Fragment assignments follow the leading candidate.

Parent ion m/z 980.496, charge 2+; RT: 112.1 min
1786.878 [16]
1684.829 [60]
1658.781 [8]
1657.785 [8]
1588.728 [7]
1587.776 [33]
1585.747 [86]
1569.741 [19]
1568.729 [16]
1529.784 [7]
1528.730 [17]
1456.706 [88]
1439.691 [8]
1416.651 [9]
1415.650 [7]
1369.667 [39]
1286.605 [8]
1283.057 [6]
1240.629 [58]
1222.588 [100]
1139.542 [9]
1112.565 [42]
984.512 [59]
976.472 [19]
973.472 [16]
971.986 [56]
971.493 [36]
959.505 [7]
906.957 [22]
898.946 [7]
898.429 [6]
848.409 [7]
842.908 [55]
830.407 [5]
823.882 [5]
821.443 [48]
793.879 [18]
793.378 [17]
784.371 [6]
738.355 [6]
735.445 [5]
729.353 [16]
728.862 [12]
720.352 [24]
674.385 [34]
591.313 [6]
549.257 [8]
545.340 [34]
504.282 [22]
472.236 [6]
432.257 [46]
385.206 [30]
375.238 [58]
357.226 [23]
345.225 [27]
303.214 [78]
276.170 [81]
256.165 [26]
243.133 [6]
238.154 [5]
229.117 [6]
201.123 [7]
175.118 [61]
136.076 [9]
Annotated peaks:
1456.706: y11+
1585.747: y12+
276.170: b2+
303.214: y2+
175.118: y1+
1684.829: y13+
984.512: y7+
375.238: b3+
1240.629: y9+
971.986: prec-NH3++
842.908: y13++
821.443: y6+
432.257: y3+
1112.565: y8+
1369.667: y10+
971.493: prec-H2O++
545.340: y4+
674.385: y5+
720.352: b6+
357.226: b3-H2O+
504.282: b4+
906.957: y14++
976.472: b8+
1569.741: y12-NH3+ isotope
793.879: y12++ isotope
793.378: y12++
1528.730: b12+
1568.729: y12-NH3+
728.862: y11++
1139.542: b9+
1416.651: b11+ isotope
136.076: immonium Y
1658.781: b13+ isotope
1286.605: b10+
1439.691: y11-NH3+
1657.785: b13+
1415.650: b11+
848.409: b7+
201.123: int VE-CO
591.313: b5+
784.371: y12-H2O++
229.117: int VE
243.133: int EI
830.407: b7-H2O+
Possible peptides: {"FKVESEQQYFEIEKR": "99%"}
PTMs: none
Formula: C89H134N22O28
Backbone bonds with an ion: 14 of 14
Species: Homo sapiens

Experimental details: Sampled organism(s): Homo sapiens. The sample: strain: LoVo. The enzyme used for digestion was trypsin. Fragmentation technique: HCD.